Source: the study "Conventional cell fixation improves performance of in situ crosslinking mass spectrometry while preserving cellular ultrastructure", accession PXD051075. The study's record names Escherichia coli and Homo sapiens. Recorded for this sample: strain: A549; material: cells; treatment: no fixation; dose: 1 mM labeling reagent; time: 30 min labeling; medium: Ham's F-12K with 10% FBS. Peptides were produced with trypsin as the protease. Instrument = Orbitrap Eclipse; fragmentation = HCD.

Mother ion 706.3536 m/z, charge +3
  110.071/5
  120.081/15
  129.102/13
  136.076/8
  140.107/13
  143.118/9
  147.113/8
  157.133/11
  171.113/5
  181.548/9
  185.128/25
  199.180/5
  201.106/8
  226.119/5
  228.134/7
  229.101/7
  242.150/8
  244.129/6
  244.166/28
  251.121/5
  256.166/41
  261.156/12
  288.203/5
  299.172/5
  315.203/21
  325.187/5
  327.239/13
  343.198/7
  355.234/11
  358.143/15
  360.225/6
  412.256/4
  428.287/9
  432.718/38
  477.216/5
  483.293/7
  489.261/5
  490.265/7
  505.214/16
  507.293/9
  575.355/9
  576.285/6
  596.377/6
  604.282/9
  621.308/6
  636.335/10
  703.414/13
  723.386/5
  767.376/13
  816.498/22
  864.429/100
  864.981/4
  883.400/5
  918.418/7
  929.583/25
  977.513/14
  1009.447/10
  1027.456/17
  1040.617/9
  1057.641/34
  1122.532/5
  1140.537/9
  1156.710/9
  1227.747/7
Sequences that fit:
1. MFSK(+56.03)AFDSGIIPMEFVNK | 0.80
Fragment annotation: 120.081 is imm(F); 129.102 is y1-H2O; 143.118 is internal-GI-CO; 147.113 is y1; 171.113 is internal-GI; 201.106 is internal-PM-CO; 229.101 is internal-PM; 244.129 is y2-NH3; 251.121 is a2; 256.166 is internal-K(+56.03)A; 261.156 is y2; 343.198 is y3-NH3; 358.143 is internal-PME; 360.225 is y3; 432.718 is y7 2+; 489.261 is y8 2+; 490.265 is y4-NH3; 505.214 is internal-PMEF; 507.293 is y4; 604.282 is b5-NH3; 621.308 is b5; 636.335 is y5; 767.376 is y6; 864.429 is y7; 883.400 is b7; 977.513 is y8; 1009.447 is b9-H2O; 1027.456 is b9; 1122.532 is b10-H2O; 1140.537 is b10